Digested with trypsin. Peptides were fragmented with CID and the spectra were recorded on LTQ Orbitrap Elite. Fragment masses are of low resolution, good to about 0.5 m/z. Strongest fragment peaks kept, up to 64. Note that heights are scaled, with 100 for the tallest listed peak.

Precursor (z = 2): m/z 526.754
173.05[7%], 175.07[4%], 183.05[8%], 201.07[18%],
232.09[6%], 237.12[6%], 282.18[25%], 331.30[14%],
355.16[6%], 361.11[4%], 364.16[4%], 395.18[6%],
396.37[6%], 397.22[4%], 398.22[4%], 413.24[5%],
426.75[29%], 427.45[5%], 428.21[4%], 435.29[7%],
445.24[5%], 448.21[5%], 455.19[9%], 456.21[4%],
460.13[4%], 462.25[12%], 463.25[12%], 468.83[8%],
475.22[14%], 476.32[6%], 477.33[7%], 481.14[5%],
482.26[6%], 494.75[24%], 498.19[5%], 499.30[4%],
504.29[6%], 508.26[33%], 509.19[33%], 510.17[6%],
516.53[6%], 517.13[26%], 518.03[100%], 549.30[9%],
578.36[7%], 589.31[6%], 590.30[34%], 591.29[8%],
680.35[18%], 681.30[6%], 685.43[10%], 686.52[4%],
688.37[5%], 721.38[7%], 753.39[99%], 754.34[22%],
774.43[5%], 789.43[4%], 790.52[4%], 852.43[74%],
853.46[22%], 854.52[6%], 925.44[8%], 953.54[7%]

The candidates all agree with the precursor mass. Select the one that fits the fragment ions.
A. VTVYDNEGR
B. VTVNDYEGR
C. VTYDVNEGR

A fits best. Series b and y, matched ions: 13 for A, 9 for B and 11 for C.

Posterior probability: 99%
Peaks accounted for: 175.07 y1; 232.09 y2; 361.11 y3; 475.22 y4; 590.30 y5; 753.39 y6; 852.43 y7; 426.75 y7²⁺; 953.54 y8; 477.33 y8²⁺; 201.07 b2; 578.36 b5; 183.05 b2-H2O; 282.18 b3-H2O; 445.24 b4-H2O; 173.05 a2; 435.29 a4; 518.03 p-H2O²⁺; 476.32 y4+i; 591.29 y5+i; 754.34 y6+i; 853.46 y7+i